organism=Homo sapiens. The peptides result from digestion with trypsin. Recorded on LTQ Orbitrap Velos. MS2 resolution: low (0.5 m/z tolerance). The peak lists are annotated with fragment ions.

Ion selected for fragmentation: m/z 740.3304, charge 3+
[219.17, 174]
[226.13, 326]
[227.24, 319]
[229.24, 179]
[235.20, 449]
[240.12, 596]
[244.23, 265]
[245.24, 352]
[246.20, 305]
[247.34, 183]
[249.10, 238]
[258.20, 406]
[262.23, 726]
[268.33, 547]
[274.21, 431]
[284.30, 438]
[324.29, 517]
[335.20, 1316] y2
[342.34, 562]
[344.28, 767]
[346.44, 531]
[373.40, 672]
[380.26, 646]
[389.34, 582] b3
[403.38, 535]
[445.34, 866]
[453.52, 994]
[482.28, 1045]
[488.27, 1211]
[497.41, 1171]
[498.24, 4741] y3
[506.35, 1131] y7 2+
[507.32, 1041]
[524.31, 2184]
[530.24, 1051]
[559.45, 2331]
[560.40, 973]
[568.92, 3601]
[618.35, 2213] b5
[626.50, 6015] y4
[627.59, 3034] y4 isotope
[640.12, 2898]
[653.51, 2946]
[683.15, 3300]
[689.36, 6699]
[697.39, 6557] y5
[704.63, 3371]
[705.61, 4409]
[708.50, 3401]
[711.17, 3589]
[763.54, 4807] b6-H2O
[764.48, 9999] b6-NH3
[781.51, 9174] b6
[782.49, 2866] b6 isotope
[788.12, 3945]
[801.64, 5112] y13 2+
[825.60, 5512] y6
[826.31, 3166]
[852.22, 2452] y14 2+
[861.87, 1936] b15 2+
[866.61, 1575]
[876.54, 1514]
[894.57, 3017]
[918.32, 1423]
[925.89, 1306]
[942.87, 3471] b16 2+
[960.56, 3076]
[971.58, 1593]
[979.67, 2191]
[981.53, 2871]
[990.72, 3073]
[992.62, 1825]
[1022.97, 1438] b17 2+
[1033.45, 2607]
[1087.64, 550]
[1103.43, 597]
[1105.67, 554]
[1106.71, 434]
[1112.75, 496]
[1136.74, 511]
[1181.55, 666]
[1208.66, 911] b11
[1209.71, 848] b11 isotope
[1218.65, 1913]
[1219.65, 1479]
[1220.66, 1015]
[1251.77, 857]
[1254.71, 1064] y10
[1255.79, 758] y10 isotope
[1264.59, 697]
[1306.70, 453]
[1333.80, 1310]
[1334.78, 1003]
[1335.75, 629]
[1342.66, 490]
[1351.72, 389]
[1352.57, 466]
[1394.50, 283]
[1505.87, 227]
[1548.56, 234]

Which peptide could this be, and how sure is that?
- FIQQTYPSGGEE[Carbamidomethyl]QAQYC[Carbamidomethyl]R	probable, 85%
- other	outside chance, 15%

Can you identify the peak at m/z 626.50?
That's y4 at m/z 626.50, in other words the last 4 residues (QYCR), charge 1+.